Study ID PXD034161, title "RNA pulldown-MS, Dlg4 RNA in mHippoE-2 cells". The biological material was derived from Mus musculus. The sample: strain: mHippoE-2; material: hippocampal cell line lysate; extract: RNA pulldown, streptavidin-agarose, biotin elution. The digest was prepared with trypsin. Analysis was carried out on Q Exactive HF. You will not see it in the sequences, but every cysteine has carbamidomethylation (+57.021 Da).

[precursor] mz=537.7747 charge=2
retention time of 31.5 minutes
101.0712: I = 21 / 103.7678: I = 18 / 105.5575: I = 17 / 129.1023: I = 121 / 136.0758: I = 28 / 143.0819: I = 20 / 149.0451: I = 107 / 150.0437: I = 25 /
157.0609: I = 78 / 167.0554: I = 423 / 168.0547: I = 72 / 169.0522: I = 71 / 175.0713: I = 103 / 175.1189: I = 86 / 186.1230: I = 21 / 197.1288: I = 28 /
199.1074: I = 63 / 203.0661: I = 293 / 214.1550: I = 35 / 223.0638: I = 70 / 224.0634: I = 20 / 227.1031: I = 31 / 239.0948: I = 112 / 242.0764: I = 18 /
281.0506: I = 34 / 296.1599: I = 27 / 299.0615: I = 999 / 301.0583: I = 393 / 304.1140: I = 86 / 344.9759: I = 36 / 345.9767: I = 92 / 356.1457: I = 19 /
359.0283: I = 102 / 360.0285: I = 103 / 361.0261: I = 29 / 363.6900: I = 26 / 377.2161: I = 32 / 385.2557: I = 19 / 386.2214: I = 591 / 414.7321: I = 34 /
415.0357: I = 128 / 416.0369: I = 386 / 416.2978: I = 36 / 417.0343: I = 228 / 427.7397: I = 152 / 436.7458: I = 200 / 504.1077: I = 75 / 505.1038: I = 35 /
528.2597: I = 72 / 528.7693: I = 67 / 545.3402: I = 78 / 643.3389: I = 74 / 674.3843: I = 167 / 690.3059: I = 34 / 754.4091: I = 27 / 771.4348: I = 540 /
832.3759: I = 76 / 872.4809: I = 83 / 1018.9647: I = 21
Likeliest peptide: SDTPEELRK, probability 99%
Modified residues: none
Theoretical neutral mass: 1073.5353 Da
Intensity explained: 37%
Bonds covered: 5 of 8
Fragment matches:
101.0712: I = 21 "?" / 103.7678: I = 18 "?" / 105.5575: I = 17 "?" / 129.1023: I = 121 "y1-H2O" / 136.0758: I = 28 "?" / 143.0819: I = 20 "?" / 149.0451: I = 107 "?" / 150.0437: I = 25 "?" /
157.0609: I = 78 "?" / 167.0554: I = 423 "?" / 168.0547: I = 72 "?" / 169.0522: I = 71 "?" / 175.0713: I = 103 "a2" / 175.1189: I = 86 "?" / 186.1230: I = 21 "?" / 197.1288: I = 28 "?" /
199.1074: I = 63 "?" / 203.0661: I = 293 "b2" / 214.1550: I = 35 "?" / 223.0638: I = 70 "?" / 224.0634: I = 20 "?" / 227.1031: I = 31 "?" / 239.0948: I = 112 "?" / 242.0764: I = 18 "?" /
281.0506: I = 34 "?" / 296.1599: I = 27 "?" / 299.0615: I = 999 "?" / 301.0583: I = 393 "?" / 304.1140: I = 86 "b3" / 344.9759: I = 36 "?" / 345.9767: I = 92 "?" / 356.1457: I = 19 "PEE internal" /
359.0283: I = 102 "?" / 360.0285: I = 103 "?" / 361.0261: I = 29 "?" / 363.6900: I = 26 "?" / 377.2161: I = 32 "y6-H2O++" / 385.2557: I = 19 "?" / 386.2214: I = 591 "y6++" / 414.7321: I = 34 "?" /
415.0357: I = 128 "?" / 416.0369: I = 386 "?" / 416.2978: I = 36 "y3" / 417.0343: I = 228 "?" / 427.7397: I = 152 "y7-H2O++" / 436.7458: I = 200 "y7++" / 504.1077: I = 75 "?" / 505.1038: I = 35 "?" /
528.2597: I = 72 "?" / 528.7693: I = 67 "precursor-H2O++" / 545.3402: I = 78 "y4" / 643.3389: I = 74 "?" / 674.3843: I = 167 "y5" / 690.3059: I = 34 "?" / 754.4091: I = 27 "y6-NH3" / 771.4348: I = 540 "y6" /
832.3759: I = 76 "?" / 872.4809: I = 83 "y7" / 1018.9647: I = 21 "?"